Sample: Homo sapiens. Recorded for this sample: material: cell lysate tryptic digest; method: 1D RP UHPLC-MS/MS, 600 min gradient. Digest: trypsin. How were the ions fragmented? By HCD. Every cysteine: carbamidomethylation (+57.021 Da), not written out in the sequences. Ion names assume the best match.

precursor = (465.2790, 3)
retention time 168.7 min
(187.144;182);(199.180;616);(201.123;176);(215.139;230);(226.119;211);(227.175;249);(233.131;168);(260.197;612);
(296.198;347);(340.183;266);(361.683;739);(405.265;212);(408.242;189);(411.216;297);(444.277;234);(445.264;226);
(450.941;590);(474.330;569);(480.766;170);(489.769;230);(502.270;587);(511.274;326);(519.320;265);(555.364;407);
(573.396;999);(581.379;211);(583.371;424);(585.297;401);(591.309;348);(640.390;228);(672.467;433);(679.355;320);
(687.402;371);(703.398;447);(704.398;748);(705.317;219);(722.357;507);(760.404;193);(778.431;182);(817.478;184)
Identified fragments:
187.144 → y3++
199.180 → int(II-CO)
201.123 → int(VT)
215.139 → int(TI)
227.175 → int(II)
260.197 → y2
361.683 → b6++
405.265 → y7++
411.216 → b7++
474.330 → y4
502.270 → b9-H2O++
511.274 → b9++
519.320 → y9++
573.396 → y5
583.371 → y10++
585.297 → b5
640.390 → y11++
672.467 → y6
722.357 → b6
ID: [+43.0058]-ANKLDHVVTIIK
P(correct): 99%
Other possibilities: none found
Mods: carbamylation on the N-terminus; Formula: C62H108N18O18; Precursor error: +4.5 ppm; Share of listed intensity explained: 56%; Source protein: Protein arginine N-methyltransferase 1 (PRMT1, Q99873); Position in protein: 132-143; Measured neutral mass: 1392.815 Da